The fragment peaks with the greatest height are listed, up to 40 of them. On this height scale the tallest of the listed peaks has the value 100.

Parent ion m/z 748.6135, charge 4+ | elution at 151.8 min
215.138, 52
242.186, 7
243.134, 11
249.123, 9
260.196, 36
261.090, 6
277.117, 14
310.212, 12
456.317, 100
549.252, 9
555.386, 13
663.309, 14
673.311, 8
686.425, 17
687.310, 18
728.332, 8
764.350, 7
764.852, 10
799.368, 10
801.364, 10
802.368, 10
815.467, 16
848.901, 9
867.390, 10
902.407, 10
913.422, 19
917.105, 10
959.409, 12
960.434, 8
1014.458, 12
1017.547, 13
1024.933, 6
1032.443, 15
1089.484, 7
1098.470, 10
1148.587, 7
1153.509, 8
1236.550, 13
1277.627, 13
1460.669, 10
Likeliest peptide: ELFESDLDRIMEHVEMAMEMVPVLK (0.90)
Modifications: none | Formula: C130H211N31O41S4 | Calculated monoisotopic mass: 2990.4262 Da | Precursor error: -0.4 ppm | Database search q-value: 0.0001 | Source protein: Dimethylglycine dehydrogenase, mitochondrial (DMGDH, A0A671VKX2) | Location: 341-365 | Organism: Sparus aurata
Interpreted peaks: 260.196 = y2+ | 456.317 = y4+ | 555.386 = y5+ | 686.425 = y6+ | 815.467 = y7+ | 1017.547 = y9+ | 1148.587 = y10+ | 1277.627 = y11+ | 917.105 = y23+++ | 243.134 = b2+ | 1153.509 = b19++ | 242.186 = y2-H2O+ | 1460.669 = b12-H2O+ | 799.368 = b13-H2O++ | 848.901 = b14-H2O++ | 913.422 = b15-H2O++ | 1014.458 = b17-H2O++ | 215.138 = a2+ | 249.123 = FE-CO internal | 261.090 = ME internal | 277.117 = FE internal | 310.212 = PVL internal

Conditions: The biological material was derived from Sparus aurata. The protease used was trypsin. What were the spectra measured on? Q Exactive.